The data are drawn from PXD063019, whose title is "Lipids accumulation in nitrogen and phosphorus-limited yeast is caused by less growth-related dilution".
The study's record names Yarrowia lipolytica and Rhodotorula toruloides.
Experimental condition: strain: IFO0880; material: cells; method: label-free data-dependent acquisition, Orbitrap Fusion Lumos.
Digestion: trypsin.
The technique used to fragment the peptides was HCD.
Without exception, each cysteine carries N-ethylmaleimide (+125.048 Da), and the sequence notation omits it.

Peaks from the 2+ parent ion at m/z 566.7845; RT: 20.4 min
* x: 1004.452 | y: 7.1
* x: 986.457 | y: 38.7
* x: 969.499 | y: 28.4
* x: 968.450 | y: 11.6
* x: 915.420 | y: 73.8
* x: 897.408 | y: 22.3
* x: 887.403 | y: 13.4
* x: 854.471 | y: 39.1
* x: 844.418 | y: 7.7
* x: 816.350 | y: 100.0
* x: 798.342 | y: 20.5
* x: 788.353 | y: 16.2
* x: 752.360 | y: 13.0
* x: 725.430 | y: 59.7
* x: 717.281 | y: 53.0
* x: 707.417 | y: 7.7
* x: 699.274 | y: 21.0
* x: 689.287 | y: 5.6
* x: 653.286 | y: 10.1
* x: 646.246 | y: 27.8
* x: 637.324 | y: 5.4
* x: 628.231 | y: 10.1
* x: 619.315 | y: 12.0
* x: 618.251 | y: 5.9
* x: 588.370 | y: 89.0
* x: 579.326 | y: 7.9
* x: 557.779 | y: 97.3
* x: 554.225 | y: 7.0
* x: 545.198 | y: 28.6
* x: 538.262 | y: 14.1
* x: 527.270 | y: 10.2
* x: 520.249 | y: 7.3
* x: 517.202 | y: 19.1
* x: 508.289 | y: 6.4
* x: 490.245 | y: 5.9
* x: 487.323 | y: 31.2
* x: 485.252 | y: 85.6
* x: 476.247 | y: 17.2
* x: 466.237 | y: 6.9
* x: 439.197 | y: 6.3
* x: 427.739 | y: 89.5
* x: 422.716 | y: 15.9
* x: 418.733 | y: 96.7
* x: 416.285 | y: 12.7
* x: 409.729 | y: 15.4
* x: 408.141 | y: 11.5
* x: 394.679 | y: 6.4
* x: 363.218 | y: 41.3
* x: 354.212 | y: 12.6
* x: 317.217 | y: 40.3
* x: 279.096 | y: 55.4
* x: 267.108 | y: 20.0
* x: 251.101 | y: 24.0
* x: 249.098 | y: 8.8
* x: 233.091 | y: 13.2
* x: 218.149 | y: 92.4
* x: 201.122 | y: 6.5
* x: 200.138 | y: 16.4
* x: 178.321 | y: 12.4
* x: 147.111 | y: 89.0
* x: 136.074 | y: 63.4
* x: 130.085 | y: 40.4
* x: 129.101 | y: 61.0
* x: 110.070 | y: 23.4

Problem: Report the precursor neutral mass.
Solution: 1131.554 Da [(m/z − 1.00728) × 2].

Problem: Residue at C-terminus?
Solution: Lysine [K].

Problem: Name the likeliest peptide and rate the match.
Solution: YDEHTAVVAK
Assignment confidence: almost certain

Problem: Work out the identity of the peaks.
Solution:
110.070  Imm-H
129.101  y1-H2O
130.085  y1-NH3
136.074  Imm-Y
147.111  y1
200.138  y2-H2O
201.122  y2-NH3
218.149  y2
249.098  int. EH-H2O
251.101  a2
267.108  int. EH
279.096  b2
317.217  y3
354.212  y7-H2O++
363.218  y7++
408.141  b3
416.285  y4
418.733  y8-H2O++
427.739  y8++
476.247  y9-H2O++
485.252  y9++
487.323  y5
517.202  a4
545.198  b4
557.779  prec-H2O++
588.370  y6
618.251  a5
628.231  b5-H2O
646.246  b5
689.287  a6
699.274  b6-H2O
707.417  y7-H2O
717.281  b6
725.430  y7
788.353  a7
798.342  b7-H2O
816.350  b7
854.471  y8
897.408  b8-H2O
915.420  b8
968.450  b9-H2O
969.499  y9
986.457  b9

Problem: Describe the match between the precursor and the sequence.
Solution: The calculated value is m/z 566.7853, and the resulting error is -1.4 ppm.

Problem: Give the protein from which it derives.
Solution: Carbohydrate-Binding Module Family 48 protein (Rt10032_c09g3963, A0A511KJ84, Rhodotorula toruloides), residues 766 to 775 (shared; other genes: 3).